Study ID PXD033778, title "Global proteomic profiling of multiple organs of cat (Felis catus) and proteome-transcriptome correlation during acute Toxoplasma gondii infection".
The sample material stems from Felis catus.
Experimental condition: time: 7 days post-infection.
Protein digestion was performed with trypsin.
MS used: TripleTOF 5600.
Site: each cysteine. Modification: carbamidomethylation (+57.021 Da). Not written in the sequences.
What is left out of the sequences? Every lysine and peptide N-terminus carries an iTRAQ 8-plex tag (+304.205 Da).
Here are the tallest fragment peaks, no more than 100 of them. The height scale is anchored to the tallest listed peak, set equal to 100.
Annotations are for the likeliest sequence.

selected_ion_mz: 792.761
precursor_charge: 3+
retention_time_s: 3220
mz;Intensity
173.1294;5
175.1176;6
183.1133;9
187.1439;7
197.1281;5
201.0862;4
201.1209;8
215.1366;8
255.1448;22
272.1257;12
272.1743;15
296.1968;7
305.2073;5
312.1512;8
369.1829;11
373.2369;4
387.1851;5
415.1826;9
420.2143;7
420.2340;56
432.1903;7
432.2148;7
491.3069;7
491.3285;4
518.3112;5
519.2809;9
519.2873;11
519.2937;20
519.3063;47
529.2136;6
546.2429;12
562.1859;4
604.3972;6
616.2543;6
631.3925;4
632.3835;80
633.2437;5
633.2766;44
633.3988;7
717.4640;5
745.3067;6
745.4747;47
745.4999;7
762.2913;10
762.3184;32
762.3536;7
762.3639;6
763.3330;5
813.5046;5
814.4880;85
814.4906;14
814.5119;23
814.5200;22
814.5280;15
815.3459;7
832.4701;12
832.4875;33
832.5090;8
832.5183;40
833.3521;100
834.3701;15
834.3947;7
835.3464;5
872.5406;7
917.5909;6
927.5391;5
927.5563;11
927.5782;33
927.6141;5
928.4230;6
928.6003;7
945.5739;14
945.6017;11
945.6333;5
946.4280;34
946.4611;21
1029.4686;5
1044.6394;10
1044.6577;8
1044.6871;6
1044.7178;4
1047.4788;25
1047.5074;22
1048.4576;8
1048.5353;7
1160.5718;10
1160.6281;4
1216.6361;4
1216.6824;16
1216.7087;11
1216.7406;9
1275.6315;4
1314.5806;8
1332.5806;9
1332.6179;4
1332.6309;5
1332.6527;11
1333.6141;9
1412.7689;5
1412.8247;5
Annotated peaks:
ion	m/z
y1+ +R	175.1176
y2+ +P	272.1743
y4+ +NC	546.2429
y5+ +S	633.2766
y6+ +E	762.3184
y7+ +A	833.3521
y8+ +I	946.4280
y9+ +T	1047.4788
y10+ +L	1160.5718
y12+ +GD	1332.6179
b1+ +D	420.2340
b2+ +V	519.3063
b3+ +L	632.3835
b4+ +L	745.4747
b5+ +S	832.5090
b6+ +I	945.6017
b7+ +V	1044.6577
b9+ +GD	1216.7087
y2-NH3+	255.1448
y3-NH3+	415.1826
y4-NH3+	529.2136
y5-NH3+	616.2543
y7-H2O+	815.3459
y8-H2O+	928.4230
y9-H2O+	1029.4686
b5-H2O+	814.4906
b6-H2O+	927.5782
b11-H2O+	1412.8247
a2+	491.3069
a3+	604.3972
a6+	917.5909
int LS-CO	173.1294
int LS-H2O	183.1133
int LT-CO	187.1439
int LT-H2O	197.1281
int AE	201.0862
int LS	201.1209
int LT	215.1366
int VGD	272.1257
int GDLT	387.1851
Shortlist:
- DVLLSIVGDLTIAESNCPR (very high, 99%)
Modified residues: only the fixed ones; Elemental formula: C95[13C]7H174N27[15N]O34S; Monoisotopic mass: 2375.2673 Da; Matched intensity: 53%; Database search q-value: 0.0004; Taxon: Felis catus; Order taken from the database: G8-D9, N16-C17